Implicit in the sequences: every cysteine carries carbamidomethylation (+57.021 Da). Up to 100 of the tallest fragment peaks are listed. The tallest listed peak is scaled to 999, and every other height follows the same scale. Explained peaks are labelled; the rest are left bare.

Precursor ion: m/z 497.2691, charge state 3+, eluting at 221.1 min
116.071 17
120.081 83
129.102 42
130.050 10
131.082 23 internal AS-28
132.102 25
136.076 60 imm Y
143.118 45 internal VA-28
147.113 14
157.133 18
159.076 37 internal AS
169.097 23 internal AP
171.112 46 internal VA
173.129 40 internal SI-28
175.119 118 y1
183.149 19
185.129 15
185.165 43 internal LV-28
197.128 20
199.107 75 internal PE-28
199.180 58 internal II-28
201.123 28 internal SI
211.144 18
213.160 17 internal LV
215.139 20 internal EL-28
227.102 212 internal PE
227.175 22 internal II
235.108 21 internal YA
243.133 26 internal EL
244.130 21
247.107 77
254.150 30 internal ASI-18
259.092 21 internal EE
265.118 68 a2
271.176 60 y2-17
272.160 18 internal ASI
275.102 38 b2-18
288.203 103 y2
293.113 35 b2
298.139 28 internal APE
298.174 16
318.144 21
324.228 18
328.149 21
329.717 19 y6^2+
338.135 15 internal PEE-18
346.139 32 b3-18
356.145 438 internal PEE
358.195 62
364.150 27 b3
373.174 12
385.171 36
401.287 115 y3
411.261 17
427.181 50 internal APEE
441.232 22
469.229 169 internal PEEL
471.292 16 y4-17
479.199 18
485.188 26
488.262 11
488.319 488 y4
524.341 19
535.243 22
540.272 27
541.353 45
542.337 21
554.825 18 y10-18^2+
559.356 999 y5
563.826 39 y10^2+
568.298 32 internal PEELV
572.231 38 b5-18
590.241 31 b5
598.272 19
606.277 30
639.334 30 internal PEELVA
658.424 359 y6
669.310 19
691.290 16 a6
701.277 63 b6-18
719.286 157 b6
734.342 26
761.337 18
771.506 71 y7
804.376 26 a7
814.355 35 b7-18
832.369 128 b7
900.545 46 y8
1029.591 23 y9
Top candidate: EYAPEELVASIIR
Reliability: secure, 99%
Mods: none | Formula: C67H108N16O22 | Theoretical neutral mass: 1488.7824 Da | Precursor mass error: +2.1 ppm | Stretches of unproven order: E1-Y2

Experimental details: The sample: organism: Synechococcus; treatment: cyanophage infection. Proteins were subjected to digestion with trypsin. The mass spectrometer used was Q Exactive, with HCD as the fragmentation method.